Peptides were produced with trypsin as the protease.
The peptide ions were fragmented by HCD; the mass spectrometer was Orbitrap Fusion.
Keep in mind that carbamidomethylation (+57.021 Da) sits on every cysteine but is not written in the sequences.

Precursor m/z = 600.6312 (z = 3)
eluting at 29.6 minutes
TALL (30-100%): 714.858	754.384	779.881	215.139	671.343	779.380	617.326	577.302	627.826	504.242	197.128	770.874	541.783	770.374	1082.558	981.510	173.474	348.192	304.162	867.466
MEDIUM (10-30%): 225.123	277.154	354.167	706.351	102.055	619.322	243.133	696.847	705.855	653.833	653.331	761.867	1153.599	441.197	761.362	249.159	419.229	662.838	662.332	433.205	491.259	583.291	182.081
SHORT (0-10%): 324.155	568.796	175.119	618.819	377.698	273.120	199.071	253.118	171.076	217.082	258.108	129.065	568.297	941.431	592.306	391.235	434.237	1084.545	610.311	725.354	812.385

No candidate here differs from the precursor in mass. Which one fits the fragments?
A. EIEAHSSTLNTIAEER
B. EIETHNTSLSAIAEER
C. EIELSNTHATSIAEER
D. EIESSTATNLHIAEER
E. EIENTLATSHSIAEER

Option D. Count the b and y ions that match: 8 for A, 8 for B, 8 for C, 20 for D and 8 for E.

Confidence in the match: confident, 99%
Matched peaks: 102.055 (a1) | 175.119 (y1) | 199.071 (ES-H2O internal) | 215.139 (a2) | 217.082 (ES internal) | 225.123 (b2-H2O) | 243.133 (b2) | 304.162 (y2) | 354.167 (b3-H2O) | 377.698 (y6²⁺) | 433.205 (y3) | 434.237 (y7²⁺) | 441.197 (b4-H2O) | 491.259 (y8²⁺) | 504.242 (y4) | 541.783 (y9²⁺) | 568.297 (y10-H2O²⁺) | 568.796 (y10-H2O²⁺ 13C) | 577.302 (y10²⁺) | 617.326 (y5) | 618.819 (y11-H2O²⁺) | 627.826 (y11²⁺) | 662.332 (y12-H2O²⁺) | 662.838 (y12-H2O²⁺ 13C) | 671.343 (y12²⁺) | 705.855 (y13-H2O²⁺) | 706.351 (y13-NH3²⁺) | 714.858 (y13²⁺) | 754.384 (y6) | 770.374 (y14-H2O²⁺) | 770.874 (y14-H2O²⁺ 13C) | 779.380 (y14²⁺) | 779.881 (y14²⁺ 13C) | 867.466 (y7) | 981.510 (y8) | 1082.558 (y9) | 1153.599 (y10)